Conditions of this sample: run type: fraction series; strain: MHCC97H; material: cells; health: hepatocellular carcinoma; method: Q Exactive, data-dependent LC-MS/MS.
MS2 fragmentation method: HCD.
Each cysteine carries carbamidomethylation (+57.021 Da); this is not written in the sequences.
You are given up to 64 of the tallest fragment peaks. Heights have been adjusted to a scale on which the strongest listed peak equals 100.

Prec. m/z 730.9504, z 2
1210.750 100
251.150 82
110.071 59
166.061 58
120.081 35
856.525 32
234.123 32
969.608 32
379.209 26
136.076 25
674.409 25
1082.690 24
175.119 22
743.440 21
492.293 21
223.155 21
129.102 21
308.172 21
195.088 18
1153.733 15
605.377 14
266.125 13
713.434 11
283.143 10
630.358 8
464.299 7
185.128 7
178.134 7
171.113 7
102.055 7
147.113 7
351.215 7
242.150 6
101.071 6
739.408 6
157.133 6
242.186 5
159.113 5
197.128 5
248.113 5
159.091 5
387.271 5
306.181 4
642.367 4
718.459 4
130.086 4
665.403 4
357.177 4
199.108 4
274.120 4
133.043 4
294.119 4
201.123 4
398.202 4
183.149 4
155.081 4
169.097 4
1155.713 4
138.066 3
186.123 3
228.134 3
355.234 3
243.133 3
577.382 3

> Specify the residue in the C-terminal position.
Residue: arginine (R).

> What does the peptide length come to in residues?
Its length is 13 residues.

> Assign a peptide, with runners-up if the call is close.
IHGALLILNELVR
P(correct): 99%

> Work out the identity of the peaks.
175.119 y(1)+
387.271 y(3)+
630.358 y(5)+
743.440 y(6)+
856.525 y(7)+
969.608 y(8)+
1082.690 y(9)+
1153.733 y(10)+
1210.750 y(11)+
674.409 y(12)++
251.150 b(2)+
308.172 b(3)+
379.209 b(4)+
492.293 b(5)+
605.377 b(6)+
718.459 b(7)+
665.403 y(12)-H2O++
223.155 a(2)+
351.215 a(4)+
464.299 a(5)+
577.382 a(6)+
157.133 internal-AL-CO
185.128 internal-AL
195.088 internal-HG
228.134 internal-LN
242.150 internal-GAL
243.133 internal-EL
266.125 internal-HGA
355.234 internal-GALL
357.177 internal-LNE
102.055 imm E
110.071 imm H

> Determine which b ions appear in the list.
b2, b3, b4, b5, b6 and b7.

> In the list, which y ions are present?
y1, y3, y5, y6, y7, y8, y9, y10, y11 and y12.

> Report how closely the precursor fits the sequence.
The calculated m/z comes out at 730.9510, for an error of -0.8 ppm.